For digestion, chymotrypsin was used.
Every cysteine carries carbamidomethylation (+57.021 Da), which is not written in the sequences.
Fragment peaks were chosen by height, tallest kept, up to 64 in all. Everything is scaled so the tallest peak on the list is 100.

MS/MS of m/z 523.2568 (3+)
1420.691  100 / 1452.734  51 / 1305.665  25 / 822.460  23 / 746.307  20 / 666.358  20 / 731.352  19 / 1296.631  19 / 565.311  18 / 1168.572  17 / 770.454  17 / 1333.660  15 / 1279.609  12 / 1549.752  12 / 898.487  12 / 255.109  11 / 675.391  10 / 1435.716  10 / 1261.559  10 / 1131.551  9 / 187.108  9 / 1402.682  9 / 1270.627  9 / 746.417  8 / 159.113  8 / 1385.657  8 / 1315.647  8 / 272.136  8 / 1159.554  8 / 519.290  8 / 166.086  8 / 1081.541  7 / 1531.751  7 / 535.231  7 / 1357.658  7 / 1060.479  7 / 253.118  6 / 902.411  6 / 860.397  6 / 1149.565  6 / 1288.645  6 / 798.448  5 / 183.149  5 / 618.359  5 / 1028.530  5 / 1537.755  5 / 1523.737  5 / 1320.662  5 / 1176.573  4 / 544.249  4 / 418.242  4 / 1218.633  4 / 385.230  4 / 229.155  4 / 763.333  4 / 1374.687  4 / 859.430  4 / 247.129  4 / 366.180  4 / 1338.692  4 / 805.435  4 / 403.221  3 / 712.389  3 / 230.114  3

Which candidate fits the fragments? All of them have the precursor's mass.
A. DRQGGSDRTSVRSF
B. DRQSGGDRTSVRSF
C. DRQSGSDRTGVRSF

Answer: C, DRQSGSDRTGVRSF.

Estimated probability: 99%
Peak identities: 166.086 [y1], 253.118 [y2], 255.109 [b2-17], 272.136 [b2], 403.221 [y7-17^2], 544.249 [b5], 565.311 [y5], 666.358 [y6], 746.307 [b7], 805.435 [y7-17], 822.460 [y7], 902.411 [b8], 1060.479 [b10], 1081.541 [y10], 1131.551 [a11], 1159.554 [b11], 1168.572 [y11], 1279.609 [y12-17], 1296.631 [y12], 1315.647 [b12], 1374.687 [a13], 1385.657 [b13-17], 1402.682 [b13], 1435.716 [y13-17], 1452.734 [y13]